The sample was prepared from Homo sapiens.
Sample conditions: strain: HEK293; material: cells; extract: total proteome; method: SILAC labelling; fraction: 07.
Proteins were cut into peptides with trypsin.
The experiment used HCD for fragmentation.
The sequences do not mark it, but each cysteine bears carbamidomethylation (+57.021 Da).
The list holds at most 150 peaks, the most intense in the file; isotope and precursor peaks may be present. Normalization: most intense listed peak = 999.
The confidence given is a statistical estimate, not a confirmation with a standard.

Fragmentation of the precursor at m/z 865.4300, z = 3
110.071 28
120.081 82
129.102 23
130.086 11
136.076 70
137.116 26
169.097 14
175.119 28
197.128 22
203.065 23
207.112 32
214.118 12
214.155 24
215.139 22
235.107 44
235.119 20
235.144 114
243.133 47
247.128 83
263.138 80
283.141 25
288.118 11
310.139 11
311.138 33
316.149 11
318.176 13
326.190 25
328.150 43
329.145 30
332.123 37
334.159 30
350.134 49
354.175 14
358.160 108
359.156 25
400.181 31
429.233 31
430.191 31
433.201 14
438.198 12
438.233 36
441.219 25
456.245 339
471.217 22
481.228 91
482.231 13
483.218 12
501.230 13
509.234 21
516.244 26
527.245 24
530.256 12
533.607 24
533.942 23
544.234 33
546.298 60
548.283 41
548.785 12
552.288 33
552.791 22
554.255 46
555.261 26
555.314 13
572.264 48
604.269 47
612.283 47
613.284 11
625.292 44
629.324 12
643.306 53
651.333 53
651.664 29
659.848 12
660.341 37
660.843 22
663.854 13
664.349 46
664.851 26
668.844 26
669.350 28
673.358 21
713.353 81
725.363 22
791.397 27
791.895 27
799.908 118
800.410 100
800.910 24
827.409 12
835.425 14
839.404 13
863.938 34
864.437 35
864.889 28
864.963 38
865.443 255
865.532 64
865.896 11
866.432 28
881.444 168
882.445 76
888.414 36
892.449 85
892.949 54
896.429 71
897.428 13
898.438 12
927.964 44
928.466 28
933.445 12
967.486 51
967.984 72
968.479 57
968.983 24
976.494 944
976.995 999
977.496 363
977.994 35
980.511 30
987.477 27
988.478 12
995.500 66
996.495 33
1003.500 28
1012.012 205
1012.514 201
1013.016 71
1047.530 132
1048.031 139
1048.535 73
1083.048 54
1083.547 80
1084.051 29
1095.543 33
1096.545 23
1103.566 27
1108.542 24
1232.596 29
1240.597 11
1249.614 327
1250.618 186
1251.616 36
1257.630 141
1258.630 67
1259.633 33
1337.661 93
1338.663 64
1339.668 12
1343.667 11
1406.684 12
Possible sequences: {"GGVDTAAAPAGGAPPAHAPGPGRDAASAAR": "probable"}
Modifications: none
Chemical formula: C108H172N38O37
Monoisotopic mass: 2593.2746 Da
Explained intensity: 50%
Bonds covered: 13 of 29
Protein: EKC/KEOPS complex subunit LAGE3 (LAGE3, Q14657)
Location: 25-54
Taxon: Homo sapiens
Precursor neutral mass: 2593.268 Da
Residues the ladder does not order: G1-V3, P14-R23, A25-A29
Peak labels: imm(H) = 110.071 | y1 = 175.119 | b3 = 214.118 | internal-PAGG = 283.141 | internal-DTA = 288.118 | b4-H2O = 311.138 | internal-VDT = 316.149 | b4 = 329.145 | internal-PAGGA = 354.175 | internal-DTAA = 359.156 | b5 = 430.191 | b6-H2O = 483.218 | b6 = 501.230 | y6 = 546.298 | b7-H2O = 554.255 | b7-H2O 13C = 555.261 | b7 = 572.264 | b8-H2O = 625.292 | b8 = 643.306 | y17-NH3++ = 791.397 | y17-NH3++ 13C = 791.895 | y17++ = 799.908 | y17++ 13C = 800.410 | y17++ 13C2 = 800.910 | y18++ = 835.425 | y20++ = 892.449 | y20++ 13C = 892.949 | y21++ = 927.964 | y21++ 13C = 928.466 | b23++ = 967.486 | y22-NH3++ = 967.984 | y22-NH3++ 13C = 968.479 | y22-NH3++ 13C2 = 968.983 | y22++ = 976.494 | y22++ 13C = 976.995 | y22++ 13C2 = 977.496 | y22++ 13C3 = 977.994 | y23-NH3++ = 1003.500 | y23++ = 1012.012 | y23++ 13C = 1012.514 | y23++ 13C2 = 1013.016 | y24++ = 1047.530 | y24++ 13C = 1048.031 | y24++ 13C2 = 1048.535 | y25++ = 1083.048 | y25++ 13C = 1083.547 | y25++ 13C2 = 1084.051 | y12-NH3 = 1108.542